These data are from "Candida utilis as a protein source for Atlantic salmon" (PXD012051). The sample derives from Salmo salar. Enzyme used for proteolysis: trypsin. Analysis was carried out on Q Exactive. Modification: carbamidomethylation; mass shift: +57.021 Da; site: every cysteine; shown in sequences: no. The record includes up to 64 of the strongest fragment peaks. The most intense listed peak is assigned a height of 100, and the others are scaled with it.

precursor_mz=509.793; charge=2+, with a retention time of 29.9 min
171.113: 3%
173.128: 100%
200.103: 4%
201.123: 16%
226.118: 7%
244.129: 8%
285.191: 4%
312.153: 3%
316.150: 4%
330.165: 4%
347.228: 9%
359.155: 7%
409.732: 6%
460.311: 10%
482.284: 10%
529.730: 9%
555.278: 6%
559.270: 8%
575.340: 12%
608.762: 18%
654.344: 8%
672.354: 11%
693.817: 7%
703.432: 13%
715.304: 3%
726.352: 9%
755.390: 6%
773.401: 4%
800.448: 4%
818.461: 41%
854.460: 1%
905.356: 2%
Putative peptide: SIDKDLTVK, probability 0.99
Molecular formula: C44H79N11O16
Theoretical neutral mass: 1017.5706 Da
Intensity explained: 77%
Bond coverage: 6 of 8
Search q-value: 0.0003
Assigned peaks:
| m/z | ion |
|---|---|
| 173.13 | a2+ |
| 201.12 | b2+ |
| 244.13 | int(DK) |
| 312.15 | int(DLT-H2O) |
| 316.15 | b3+ |
| 330.17 | int(DLT) |
| 347.23 | y3+ |
| 359.16 | int(DKD) |
| 409.73 | y7++ |
| 460.31 | y4+ |
| 559.27 | b5+ |
| 575.34 | y5+ |
| 654.34 | b6-H2O+ |
| 672.35 | b6+ |
| 703.43 | y6+ |
| 755.39 | b7-H2O+ |
| 773.40 | b7+ |
| 800.45 | y7-H2O+ |
| 818.46 | y7+ |
| 854.46 | b8-H2O+ |